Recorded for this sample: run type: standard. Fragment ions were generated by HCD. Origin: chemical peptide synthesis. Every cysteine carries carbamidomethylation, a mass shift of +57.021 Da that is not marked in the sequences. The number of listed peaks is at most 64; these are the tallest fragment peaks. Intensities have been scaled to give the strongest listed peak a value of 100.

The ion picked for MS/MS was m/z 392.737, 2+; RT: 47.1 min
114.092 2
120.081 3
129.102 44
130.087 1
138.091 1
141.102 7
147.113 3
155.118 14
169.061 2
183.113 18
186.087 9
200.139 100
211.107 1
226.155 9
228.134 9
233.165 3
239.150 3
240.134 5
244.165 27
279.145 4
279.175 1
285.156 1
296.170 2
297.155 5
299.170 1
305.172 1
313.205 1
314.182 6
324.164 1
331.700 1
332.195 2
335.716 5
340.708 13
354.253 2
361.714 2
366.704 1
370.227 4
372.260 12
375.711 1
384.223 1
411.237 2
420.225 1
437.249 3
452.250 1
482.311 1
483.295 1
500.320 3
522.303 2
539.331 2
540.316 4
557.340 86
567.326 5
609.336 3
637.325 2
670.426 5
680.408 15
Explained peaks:
147.113,y1 +K
244.165,y2 +P
372.260,y3 +K
500.320,y4 +Q
557.340,y5 +G
279.175,y5++
670.426,y6 +I
335.716,y6++
228.134,b2 +NI
285.156,b3 +G
129.102,y1-H2O
130.087,y1-NH3
226.155,y2-H2O
482.311,y4-H2O
483.295,y4-NH3
540.316,y5-NH3
211.107,b2-NH3
200.139,a2
384.223,prec-NH3++
186.087,GQ internal
299.170,IGQ internal
314.182,GQK internal
411.237,GQKP internal
Candidate sequences:
- NIGQKPK - 0.99
Elemental formula: C34H61N11O10; Calculated monoisotopic mass: 783.4603 Da; Backbone bonds with an ion: 6 of 6; Residues whose order the peaks leave open: none